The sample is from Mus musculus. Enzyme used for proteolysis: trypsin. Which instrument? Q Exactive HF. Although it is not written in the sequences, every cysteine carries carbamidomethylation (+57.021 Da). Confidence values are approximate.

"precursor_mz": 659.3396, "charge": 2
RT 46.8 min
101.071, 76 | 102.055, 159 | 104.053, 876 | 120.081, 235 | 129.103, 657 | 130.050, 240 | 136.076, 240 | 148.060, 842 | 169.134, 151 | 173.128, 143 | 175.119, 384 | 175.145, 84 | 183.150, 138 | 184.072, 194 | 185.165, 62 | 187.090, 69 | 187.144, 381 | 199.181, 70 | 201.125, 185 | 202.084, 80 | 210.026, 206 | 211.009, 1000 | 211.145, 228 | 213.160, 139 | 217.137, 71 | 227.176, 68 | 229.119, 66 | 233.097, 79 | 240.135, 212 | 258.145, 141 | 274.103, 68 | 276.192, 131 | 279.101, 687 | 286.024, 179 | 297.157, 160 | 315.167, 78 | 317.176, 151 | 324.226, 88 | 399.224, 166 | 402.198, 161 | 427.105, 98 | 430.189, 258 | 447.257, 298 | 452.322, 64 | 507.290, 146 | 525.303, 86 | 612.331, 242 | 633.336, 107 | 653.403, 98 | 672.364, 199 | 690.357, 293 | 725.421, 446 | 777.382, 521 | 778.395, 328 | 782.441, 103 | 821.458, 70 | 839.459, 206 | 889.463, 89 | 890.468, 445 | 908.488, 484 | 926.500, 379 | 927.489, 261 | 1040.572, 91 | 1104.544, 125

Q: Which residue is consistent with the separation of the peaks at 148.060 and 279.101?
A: Observed difference: 131.041. Matching residue: methionine (M). Residue mass: 131.040.

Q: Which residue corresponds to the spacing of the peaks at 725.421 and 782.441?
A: A difference of 57.020 is observed; it matches glycine (G), residue mass 57.021.

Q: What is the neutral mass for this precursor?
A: Take the m/z, subtract 1.00728, multiply what remains by 2, and you get 1316.665 Da.

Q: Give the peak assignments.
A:
y1	148.060
y2	279.101
b3	274.103
b4	402.198
b6	612.331
b7	725.421
b8	782.441
b9	839.459
b10	926.500
y1-H2O	130.050
b9-H2O	821.458
b10-H2O	908.488
internal GGS-H2O	184.072
internal GGS	202.084
internal GSL-H2O	240.135
internal GSL	258.145
internal GEK-H2O	297.157
internal GEK	315.167
internal PLL	324.226
internal KPLL	452.322
internal PLLGGS	525.303
imm. E	102.055
imm. M	104.053

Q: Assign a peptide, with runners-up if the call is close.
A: SGEKPLLGGSLME (near certain)

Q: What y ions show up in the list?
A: y1 and y2.